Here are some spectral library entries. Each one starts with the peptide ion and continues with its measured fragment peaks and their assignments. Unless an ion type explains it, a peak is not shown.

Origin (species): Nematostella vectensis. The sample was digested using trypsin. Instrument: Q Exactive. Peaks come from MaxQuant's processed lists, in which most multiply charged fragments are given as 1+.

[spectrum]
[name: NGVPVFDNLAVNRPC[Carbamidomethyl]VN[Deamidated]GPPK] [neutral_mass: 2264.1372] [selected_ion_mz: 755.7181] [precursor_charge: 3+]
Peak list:
169.134	10 <internal VP-28>
172.072	18 <b2>
197.128	5 <internal VP>
243.145	2 <a3>
244.165	4 <y2>
254.113	9 <b3-17>
271.140	29 <b3>
341.218	7 <y3>
398.240	33 <y4>
459.225	1 <internal PVFD>
513.266	5 <y5>
655.335	2 <y12(2+)>
826.417	2 <y15(2+)>
869.419	4 <y8>
891.438	1 <y16-17(2+)>
989.009	3 <y18-18(2+)>
989.503	5 <y18-17(2+)>
1139.564	3 <y10>
1309.670	3 <y12>
1536.789	5 <y14>
1798.887	27 <y16>
1897.952	4 <y17>
1995.010	100 <y18>
Chance of being right: 99%

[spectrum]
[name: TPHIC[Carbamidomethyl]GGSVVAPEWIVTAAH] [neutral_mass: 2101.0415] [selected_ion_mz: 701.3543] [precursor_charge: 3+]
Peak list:
156.077	30 <y1>
159.092	17 <Imm-W>
169.097	3 <internal AP>
171.113	6 <a2>
187.108	3 <internal SV>
199.108	18 <b2>
201.122	4 <internal VT>
223.155	4 <internal HI-28>
235.119	3 <internal PH>
244.129	3 <internal GSV>
251.151	6 <internal HI>
254.150	19 <internal VTA-18>
272.158	21 <internal VTA>
298.150	9 <y3>
336.166	4 <b3>
367.234	21 <internal VVAP>
385.244	6 <internal IVTA>
399.195	26 <y4>
413.181	22 <internal PEW>
449.251	5 <b4>
480.257	3 <y5-18>
484.223	3 <internal APEW>
498.267	37 <y5>
526.267	14 <internal PEWI>
597.315	4 <y11(2+)>
611.352	21 <y6>
625.336	9 <internal PEWIV>
723.328	3 <b7>
726.380	3 <internal PEWIVT>
792.342	31 <b8-18>
797.429	44 <y7>
810.361	33 <b8>
881.429	23 <a9>
891.413	45 <b9-18>
908.458	3 <y8-18>
909.422	69 <b9>
926.472	13 <y8>
980.500	4 <a10>
1005.523	3 <y9-18>
1008.494	36 <b10>
1023.524	100 <y9>
1061.528	5 <b11-18>
1079.531	36 <b11>
1094.564	23 <y10>
Chance of being right: 99%